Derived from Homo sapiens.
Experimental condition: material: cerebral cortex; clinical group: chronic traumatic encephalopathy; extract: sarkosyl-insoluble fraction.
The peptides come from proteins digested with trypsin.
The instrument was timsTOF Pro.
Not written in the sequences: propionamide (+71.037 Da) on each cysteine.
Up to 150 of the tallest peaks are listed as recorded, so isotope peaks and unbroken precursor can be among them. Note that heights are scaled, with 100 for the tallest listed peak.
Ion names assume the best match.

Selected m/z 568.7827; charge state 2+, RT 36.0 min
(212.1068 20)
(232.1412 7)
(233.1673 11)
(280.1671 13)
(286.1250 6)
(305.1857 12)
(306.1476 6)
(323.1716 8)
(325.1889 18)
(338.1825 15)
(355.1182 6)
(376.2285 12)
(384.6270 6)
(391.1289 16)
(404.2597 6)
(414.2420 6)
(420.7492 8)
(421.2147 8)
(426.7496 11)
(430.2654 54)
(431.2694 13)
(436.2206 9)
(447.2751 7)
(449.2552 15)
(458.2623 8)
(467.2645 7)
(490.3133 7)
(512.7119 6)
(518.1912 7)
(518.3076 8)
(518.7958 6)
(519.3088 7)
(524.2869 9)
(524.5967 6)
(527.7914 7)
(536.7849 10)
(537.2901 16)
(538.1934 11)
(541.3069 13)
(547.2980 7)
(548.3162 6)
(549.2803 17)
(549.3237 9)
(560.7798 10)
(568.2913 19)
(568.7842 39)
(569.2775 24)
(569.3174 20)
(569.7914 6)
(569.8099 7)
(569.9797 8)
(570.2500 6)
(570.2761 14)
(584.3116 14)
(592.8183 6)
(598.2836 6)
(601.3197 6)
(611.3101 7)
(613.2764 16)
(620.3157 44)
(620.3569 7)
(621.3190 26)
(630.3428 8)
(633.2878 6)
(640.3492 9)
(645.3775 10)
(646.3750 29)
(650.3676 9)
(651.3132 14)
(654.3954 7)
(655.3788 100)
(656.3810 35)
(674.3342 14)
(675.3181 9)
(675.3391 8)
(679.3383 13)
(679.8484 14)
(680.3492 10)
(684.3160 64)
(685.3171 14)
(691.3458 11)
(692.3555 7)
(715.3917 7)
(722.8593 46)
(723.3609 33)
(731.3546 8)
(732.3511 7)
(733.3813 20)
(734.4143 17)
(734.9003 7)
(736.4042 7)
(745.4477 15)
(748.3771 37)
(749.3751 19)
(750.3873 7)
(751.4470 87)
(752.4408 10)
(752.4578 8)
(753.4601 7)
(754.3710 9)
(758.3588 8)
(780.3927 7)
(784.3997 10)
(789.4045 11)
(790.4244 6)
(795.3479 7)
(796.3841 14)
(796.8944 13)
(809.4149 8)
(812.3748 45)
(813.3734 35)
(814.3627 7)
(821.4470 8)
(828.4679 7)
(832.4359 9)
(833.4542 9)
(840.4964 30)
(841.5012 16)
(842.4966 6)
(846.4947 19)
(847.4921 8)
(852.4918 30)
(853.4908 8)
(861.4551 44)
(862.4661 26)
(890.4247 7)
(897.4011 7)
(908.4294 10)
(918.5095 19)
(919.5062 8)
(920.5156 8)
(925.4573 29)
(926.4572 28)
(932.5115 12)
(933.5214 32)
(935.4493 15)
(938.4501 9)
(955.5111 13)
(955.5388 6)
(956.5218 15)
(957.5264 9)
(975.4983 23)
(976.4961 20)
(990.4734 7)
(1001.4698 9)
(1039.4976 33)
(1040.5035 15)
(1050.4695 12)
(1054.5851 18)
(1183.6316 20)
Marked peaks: y2 at 338.1825 | y4 at 613.2764 | y5 at 684.3160 | y6 at 812.3748 | y7 at 925.4573 | y8 at 1039.4976 | b2 at 212.1068 | b3 at 325.1889 | b5 at 524.2869 | y4-CH4SO at 549.2803 | y5-CH4SO at 620.3157 | y6-CH4SO at 748.3771 | y6-NH3 at 795.3479 | y7-CH4SO at 861.4551 | y7-NH3 at 908.4294 | y8-CH4SO at 975.4983 | b4-NH3 at 436.2206 | prec-CH4SO++ at 536.7849 | prec++ at 568.7842 | y5-CH4SO 13C at 621.3190 | y5 13C at 685.3171 | y6-CH4SO 13C at 749.3751 | y6 13C at 813.3734 | y7-CH4SO 13C at 862.4661 | y7 13C at 926.4572 | y8-CH4SO 13C at 976.4961 | y8 13C at 1040.5035
Peptide: PNLQAQM(+15.99)YR, confident, 99%
Calculated monoisotopic mass: 1135.5444 Da; Matched intensity: 30%; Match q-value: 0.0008; Taxon: Homo sapiens; Observed mass: 1135.551 Da; Residues whose order the peaks leave open: Q6-M7, Y8-R9